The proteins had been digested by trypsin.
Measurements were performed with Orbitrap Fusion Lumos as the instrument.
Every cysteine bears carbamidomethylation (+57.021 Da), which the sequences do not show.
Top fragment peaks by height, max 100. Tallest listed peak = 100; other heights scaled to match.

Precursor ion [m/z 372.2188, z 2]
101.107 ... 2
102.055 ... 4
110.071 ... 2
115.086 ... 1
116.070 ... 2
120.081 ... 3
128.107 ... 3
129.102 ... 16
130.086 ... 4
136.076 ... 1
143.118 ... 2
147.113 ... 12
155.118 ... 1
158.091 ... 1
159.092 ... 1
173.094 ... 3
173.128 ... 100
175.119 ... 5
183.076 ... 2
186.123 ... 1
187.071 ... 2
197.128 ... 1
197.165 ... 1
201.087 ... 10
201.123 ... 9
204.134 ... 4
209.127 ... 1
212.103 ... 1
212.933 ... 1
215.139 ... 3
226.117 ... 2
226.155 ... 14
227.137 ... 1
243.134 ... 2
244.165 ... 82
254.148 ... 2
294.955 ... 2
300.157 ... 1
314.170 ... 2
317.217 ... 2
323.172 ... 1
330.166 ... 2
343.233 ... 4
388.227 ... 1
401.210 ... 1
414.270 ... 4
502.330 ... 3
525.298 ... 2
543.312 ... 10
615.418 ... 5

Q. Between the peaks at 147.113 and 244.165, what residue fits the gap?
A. Measured gap 97.052 versus residue mass 97.053: a match to proline (P).

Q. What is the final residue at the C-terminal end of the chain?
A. K (lysine).

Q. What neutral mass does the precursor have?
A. A neutral mass of 742.423 Da follows from (m/z − 1.00728) × 2.

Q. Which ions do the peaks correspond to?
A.
147.11: y1 +K
244.17: y2 +P
343.23: y3 +V
414.27: y4 +A
543.31: y5 +E
201.12: b2 +SL
330.17: b3 +E
129.10: y1-H2O
130.09: y1-NH3
226.16: y2-H2O
227.14: y2-NH3
525.30: y5-H2O
173.13: a2
183.08: EA-H2O internal
197.13: VP internal
201.09: EA internal
215.14: LE-CO internal
243.13: LE internal
300.16: EAV internal
314.17: LEA internal
101.11: Imm-K
102.06: Imm-E

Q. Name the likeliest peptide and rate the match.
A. SLEAVPK
Posterior probability: 0.98
Alternative assignments: none

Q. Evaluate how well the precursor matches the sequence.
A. Calculated m/z: 372.2185; error: +0.7 ppm.